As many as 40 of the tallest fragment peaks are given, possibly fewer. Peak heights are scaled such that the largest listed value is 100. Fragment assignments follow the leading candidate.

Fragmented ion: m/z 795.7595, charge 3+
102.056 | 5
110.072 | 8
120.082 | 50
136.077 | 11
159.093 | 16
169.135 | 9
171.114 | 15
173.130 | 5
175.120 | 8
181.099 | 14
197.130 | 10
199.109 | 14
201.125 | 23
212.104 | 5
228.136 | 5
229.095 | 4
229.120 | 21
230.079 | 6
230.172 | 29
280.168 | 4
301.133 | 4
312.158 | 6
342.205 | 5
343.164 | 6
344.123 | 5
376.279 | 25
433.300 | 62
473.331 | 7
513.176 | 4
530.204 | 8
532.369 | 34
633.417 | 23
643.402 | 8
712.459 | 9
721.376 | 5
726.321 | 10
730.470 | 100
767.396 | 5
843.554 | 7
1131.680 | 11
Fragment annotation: 376.279 -> y1 +K[TMT6plex], 433.300 -> y2 +G, 532.369 -> y3 +V, 633.417 -> y4 +T, 730.470 -> y5 +P, 843.554 -> y6 +L, 229.120 -> b2 +DL, 342.205 -> b3 +I, 767.396 -> b7, 712.459 -> y5-H2O, 201.125 -> a2, 169.135 -> int. PV-CO, 171.114 -> int. PT-CO, 181.099 -> int. PT-H2O, 197.130 -> int. PV, 199.109 -> int. PT, 228.136 -> int. IN, 229.095 -> int. NN, 230.079 -> int. ND, 301.133 -> int. WN, 312.158 -> int. DPV, 343.164 -> int. IND, 344.123 -> int. NND, 530.204 -> int. WNND, 726.321 -> int. PVWNND, 120.082 -> Imm-F, 159.093 -> Imm-W, 230.172 -> tag ion
Suggested sequence: DLINDPVWNNDVFLPTVGK[TMT6plex]
Estimated confidence: 0.99
Modified residues: a TMT 6/10/11-plex tag on K19
Chemical formula: C107[13C]4H170N25[15N]O32
Mass error: -0.5 ppm
Protein match: Malate dehydrogenase (mdh, Q0K8F5)
Location: 208-226
Observed mass: 2384.257 Da
Order not shown by the fragments: D1-L2, N4-V7, W8-F13

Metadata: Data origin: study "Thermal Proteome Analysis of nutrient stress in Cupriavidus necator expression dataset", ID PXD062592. The specimen is from Cupriavidus necator H16. Sample conditions: strain: H16; material: cells. Cleaved with trypsin. MS/MS acquired on Q Exactive. Peaks come from MaxQuant's processed lists, in which most multiply charged fragments are given as 1+.